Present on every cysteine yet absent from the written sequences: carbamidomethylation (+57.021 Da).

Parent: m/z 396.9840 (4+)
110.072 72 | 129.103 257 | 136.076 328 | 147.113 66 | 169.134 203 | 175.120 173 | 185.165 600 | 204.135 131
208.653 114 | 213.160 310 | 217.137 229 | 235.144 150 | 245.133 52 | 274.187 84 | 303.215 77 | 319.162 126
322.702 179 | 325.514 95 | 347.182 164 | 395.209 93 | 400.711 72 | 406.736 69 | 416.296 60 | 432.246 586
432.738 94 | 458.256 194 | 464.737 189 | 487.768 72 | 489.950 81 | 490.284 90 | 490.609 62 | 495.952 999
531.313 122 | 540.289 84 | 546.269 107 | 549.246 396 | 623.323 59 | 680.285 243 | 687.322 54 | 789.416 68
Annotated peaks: y1 +R = 175.120, y2 +K = 303.215, y3 +I = 416.296, y3 2+ = 208.653, y6 +DEE = 789.416, y6 2+ = 395.209, y8 2+ +GK = 487.768, y8 3+ = 325.514, y11 3+ +RIE = 458.256, y12 3+ +L = 495.952, b2 +VL = 213.160, a2 = 185.165
Suggested sequence: VLRIEGKDEEIKR - 0.99
Mods: none | Intensity explained: 40% | Backbone bonds with an ion: 7 of 12 | Organism: Homo sapiens | Measured neutral mass: 1583.907 Da | Residues the ladder does not order: R3-E5, G6-K7, D8-E10

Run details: Species: Homo sapiens. Conditions of this sample: strain: HUVEC; material: endothelial cell lysate immunoprecipitate; treatment: VEGF; time: 60 min; extract: control IP (mouse IgG); method: nanoLC-MS/MS Q Exactive, label-free DDA. Digestion of the proteins employed trypsin. Fragmentation | HCD.